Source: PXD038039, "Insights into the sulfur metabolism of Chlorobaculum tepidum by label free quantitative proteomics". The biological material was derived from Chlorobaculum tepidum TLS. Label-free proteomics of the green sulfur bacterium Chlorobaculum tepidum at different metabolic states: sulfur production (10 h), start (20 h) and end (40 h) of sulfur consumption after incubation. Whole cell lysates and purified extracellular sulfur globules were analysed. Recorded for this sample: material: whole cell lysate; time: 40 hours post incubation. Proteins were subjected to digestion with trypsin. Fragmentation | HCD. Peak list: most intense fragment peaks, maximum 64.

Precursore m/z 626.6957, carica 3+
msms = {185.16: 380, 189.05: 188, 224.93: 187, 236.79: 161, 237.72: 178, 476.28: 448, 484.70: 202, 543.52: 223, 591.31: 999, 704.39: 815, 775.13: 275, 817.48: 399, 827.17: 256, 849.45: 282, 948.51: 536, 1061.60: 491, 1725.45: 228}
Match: LVEVGHDVVILLDSITR - 90%
Modifications: none
Molecular formula: C84H144N22O26
Precursor mass error: +1.6 ppm
Matched intensity: 70%
Bonds covered: 6 of 16
Protein match: Transcription termination factor Rho (rho, Q8KFQ8)
Position in protein: 264-280
Protein's organism: Chlorobaculum tepidum
Explained peaks:
* 185.16 = a2
* 476.28 = y4
* 591.31 = y5
* 704.39 = y6
* 817.48 = y7
* 849.45 = b8
* 948.51 = b9
* 1061.60 = b10